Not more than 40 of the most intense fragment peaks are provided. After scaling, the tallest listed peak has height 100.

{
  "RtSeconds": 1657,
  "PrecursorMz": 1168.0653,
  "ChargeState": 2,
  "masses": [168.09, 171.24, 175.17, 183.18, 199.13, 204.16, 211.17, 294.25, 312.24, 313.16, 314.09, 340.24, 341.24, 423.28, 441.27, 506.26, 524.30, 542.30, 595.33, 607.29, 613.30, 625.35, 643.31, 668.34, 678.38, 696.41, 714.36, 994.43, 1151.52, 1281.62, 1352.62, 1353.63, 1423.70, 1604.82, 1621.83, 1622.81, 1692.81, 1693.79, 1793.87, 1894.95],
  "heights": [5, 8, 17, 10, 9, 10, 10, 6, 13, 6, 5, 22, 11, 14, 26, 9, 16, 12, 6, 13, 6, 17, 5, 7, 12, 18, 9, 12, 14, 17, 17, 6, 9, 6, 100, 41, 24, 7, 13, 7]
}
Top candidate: TPIETTAPTAAIPGTNMYNTDR
Reliability: 0.99
PTMs: none
Monoisotopic mass: 2334.1162 Da
Mass error: -0.1 ppm
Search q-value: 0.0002
Protein match: Cadherin-related family member 2 (Cdhr2, E9Q7P9)
Species: Mus musculus
Stretches of unproven order: T1-P2, P8-T9, I12-M17, Y18-D21
Fragment matches:
1621.83: y15
1622.81: y15 M+1
441.27: b4
1692.81: y16
696.41: b7-H2O
1352.62: y12
1281.62: y11
175.17: y1
625.35: b6-H2O
524.30: b5-H2O
423.28: b4-H2O
1151.52: y10-NH3
312.24: b3
1793.87: y17
542.30: b5
199.13: b2
714.36: b7
1423.70: y13
171.24: a2
1894.95: y18
1693.79: y16 M+1
668.34: y5
1604.82: y15-NH3
1353.63: y12 M+1
294.25: b3-H2O
643.31: b6

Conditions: The sample was sourced from Mus musculus. Sample details: material: pancreatic cancer cells; genotype: wild type (parental); extract: cell surface biotinylation enrichment. The protease here was trypsin. Acquisition: HCD on Orbitrap Fusion Lumos. Fragment m/z values are accurate only to about 0.5.